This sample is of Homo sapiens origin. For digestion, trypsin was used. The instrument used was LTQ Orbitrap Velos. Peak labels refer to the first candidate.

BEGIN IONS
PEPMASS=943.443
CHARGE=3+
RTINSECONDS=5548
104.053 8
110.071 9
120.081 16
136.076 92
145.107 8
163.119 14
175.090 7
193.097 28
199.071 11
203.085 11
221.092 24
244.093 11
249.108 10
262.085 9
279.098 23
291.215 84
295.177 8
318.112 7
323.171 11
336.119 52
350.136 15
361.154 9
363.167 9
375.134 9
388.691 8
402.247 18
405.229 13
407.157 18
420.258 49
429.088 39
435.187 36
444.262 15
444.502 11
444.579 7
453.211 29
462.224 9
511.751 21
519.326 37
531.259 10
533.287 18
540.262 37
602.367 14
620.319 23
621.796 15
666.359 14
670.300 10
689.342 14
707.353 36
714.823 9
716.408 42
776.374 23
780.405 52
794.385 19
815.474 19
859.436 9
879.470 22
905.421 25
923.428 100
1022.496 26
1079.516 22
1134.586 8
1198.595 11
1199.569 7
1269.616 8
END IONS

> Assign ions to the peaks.
291.215 -> y1 +K(itraq4); 420.258 -> y2 +E; 519.326 -> y3 +V; 666.359 -> y4 +M(ox); 780.405 -> y5 +N; 879.470 -> y6 +V; 1198.595 -> y9 +GDF; 1269.616 -> y10 +A; 405.229 -> b2 +(itraq4)-IM(ox); 533.287 -> b3 +Q; 620.319 -> b4 +S; 707.353 -> b5 +S; 794.385 -> b6 +S; 923.428 -> b7 +E; 1022.496 -> b8 +V; 1079.516 -> b9 +G; 402.247 -> y2-H2O; 602.367 -> y4-CH4SO; 716.408 -> y5-CH4SO; 815.474 -> y6-CH4SO; 1134.586 -> y9-CH4SO; 689.342 -> b5-H2O; 776.374 -> b6-H2O; 905.421 -> b7-H2O; 175.090 -> int AM-CO; 193.097 -> int GY-CO; 203.085 -> int AM; 221.092 -> int GY; 244.093 -> int AGD; 262.085 -> int NM(ox); 279.098 -> int YD; 318.112 -> int DAM; 336.119 -> int GYD; 350.136 -> int YDA; 361.154 -> int VNM(ox); 375.134 -> int MAGD; 407.157 -> int GYDA; 435.187 -> int VGYD; 104.053 -> imm M; 120.081 -> imm F; 136.076 -> imm Y

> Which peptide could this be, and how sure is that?
(itraq4)-IM(ox)QSSSEVGYDAMAGDFVNM(ox)VEK(itraq4)
Chance of being right: 99%
Runners-up: none found

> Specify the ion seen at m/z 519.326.
m/z 519.326: y3, the last 3 residues (VEK), charge 1+.

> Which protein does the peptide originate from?
60 kDa heat shock protein, mitochondrial (HSPD1, P10809), residues 494 to 516.

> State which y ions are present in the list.
y1, y2, y3, y4, y5, y6, y9 and y10.